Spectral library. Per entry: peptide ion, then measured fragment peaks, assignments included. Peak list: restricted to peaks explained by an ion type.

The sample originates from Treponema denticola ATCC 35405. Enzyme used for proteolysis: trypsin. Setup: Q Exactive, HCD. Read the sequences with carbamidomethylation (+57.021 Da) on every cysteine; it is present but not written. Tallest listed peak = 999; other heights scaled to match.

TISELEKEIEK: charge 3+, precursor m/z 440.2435
	129.1024 692 "y1-H2O+"
	130.0864 363 "y1-NH3+"
	147.1130 458 "y1+"
	187.1443 999 "a2+"
	197.1287 145 "b2-H2O+"
	215.1392 320 "b2+"
	258.1453 200 "y2-H2O+"
	276.1563 120 "y2+"
	284.1605 170 "b3-H2O+"
	500.2730 174 "y4-H2O+"
	646.3739 117 "y5+"
	775.4179 137 "y6+"
Certainty: 99%

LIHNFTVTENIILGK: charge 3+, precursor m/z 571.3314
	120.0811 707 "F immonium"
	129.1025 779 "y1-H2O+"
	130.0865 272 "y1-NH3+"
	147.1131 368 "y1+"
	186.1240 172 "y2-H2O+"
	199.1808 352 "a2+"
	200.1396 347 "NI-CO internal"
	203.1030 256 "TE-CO internal"
	204.1346 999 "y2+"
	227.1756 177 "b2+"
	228.1347 366 "NI internal"
	231.0975 295 "TE internal"
	244.0931 226 "EN internal"
	251.1505 187 "IH internal"
	252.1096 558 "HN internal"
	317.2187 820 "y3+"
	345.1403 384 "TEN internal"
	357.1774 251 "ENI internal"
	364.2354 434 "b3+"
	399.1779 162 "HNF internal"
	430.3029 476 "y4+"
	458.2253 271 "TENI internal"
	478.2782 273 "b4+"
	625.3480 270 "b5+"
	657.4296 199 "y6+"
	708.3849 317 "b6-H2O+"
	726.3951 201 "b6+"
	887.5202 167 "y8+"
Certainty: 99%